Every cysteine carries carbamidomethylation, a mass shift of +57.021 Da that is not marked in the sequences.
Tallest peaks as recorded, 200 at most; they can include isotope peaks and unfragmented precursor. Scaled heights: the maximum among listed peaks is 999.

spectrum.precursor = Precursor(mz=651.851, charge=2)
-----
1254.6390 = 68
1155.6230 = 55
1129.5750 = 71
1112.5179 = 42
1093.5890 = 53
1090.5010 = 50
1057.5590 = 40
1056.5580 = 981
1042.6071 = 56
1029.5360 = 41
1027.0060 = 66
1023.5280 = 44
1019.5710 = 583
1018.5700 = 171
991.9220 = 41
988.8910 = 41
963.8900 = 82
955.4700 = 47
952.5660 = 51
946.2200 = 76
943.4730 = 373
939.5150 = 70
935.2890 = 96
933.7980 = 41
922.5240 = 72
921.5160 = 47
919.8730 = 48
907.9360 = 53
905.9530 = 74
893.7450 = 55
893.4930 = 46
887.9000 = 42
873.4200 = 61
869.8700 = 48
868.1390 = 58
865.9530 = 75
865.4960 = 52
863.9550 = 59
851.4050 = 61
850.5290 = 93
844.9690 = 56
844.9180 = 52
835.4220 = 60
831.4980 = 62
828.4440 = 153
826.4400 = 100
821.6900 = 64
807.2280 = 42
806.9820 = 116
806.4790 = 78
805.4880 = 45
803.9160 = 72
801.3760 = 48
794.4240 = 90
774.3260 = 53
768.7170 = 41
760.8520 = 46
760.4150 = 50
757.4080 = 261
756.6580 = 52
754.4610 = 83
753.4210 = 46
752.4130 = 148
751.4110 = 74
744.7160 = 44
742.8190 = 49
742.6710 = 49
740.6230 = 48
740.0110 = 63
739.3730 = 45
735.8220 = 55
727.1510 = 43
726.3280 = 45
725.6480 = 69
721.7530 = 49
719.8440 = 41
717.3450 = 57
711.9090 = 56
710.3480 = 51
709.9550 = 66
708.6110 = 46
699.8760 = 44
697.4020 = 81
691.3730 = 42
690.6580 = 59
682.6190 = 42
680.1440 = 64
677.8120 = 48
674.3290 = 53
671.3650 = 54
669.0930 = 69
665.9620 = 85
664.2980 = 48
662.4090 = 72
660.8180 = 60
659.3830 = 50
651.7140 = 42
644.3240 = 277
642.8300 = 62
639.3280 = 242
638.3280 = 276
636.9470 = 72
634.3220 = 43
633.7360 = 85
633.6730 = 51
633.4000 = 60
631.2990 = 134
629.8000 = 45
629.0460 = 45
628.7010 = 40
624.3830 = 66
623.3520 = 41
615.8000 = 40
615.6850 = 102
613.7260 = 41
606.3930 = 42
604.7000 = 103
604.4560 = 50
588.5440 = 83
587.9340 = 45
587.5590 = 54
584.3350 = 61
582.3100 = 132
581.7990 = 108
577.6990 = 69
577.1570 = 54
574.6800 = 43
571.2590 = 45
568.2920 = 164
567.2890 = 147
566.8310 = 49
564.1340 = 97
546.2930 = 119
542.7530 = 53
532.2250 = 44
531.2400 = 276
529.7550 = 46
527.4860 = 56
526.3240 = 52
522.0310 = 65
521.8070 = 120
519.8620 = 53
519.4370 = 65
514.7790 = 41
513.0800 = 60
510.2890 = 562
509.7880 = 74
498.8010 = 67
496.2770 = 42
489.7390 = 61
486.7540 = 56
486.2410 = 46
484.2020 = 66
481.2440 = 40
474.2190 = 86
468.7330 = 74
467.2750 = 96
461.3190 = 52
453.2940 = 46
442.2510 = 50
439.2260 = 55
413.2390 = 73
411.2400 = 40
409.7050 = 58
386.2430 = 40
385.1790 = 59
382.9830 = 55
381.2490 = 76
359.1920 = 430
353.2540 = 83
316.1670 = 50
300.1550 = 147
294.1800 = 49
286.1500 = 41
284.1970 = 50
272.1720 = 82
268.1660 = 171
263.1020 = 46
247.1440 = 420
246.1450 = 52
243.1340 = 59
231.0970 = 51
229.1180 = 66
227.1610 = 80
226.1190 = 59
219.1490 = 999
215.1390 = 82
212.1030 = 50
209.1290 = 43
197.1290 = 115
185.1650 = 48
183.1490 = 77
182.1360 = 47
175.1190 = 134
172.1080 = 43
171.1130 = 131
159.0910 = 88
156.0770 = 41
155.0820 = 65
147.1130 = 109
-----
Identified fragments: y(1) = 147.11, y(3) = 359.19, y(4) = 474.22, y(5) = 531.24, y(6) = 644.32, y(7) = 757.41, y(8) = 828.44, y(9) = 943.47, y(10) = 1056.56, y(11) = 1155.62, b(2) = 247.14, b(5) = 546.29, a(2) = 219.15, IIG internal = 284.20, LDA internal = 300.16, LDAI internal = 413.24, y(10) isotope = 1057.56
Putative peptide: FVLDAIIGDPDK, probability 0.99
Chemical formula: C60H95N13O19 | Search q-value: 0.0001 | Organism: Toxoplasma gondii | Observed mass: 1301.687 Da | Order taken from the database: P10-D11

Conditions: The material is from Toxoplasma gondii ME49. Proximity-labelling proteomics in Toxoplasma gondii to map protein neighbourhoods of the inner conoid. CF5-TurboID samples were compared with cytosolic TurboID controls, and N- and C-terminal ICAT TurboID fusions were compared with matching controls, with two to three biological replicates each. Experimental condition: extract: streptavidin enrichment of biotinylated proteins, in-gel tryptic digest. The protease used was trypsin.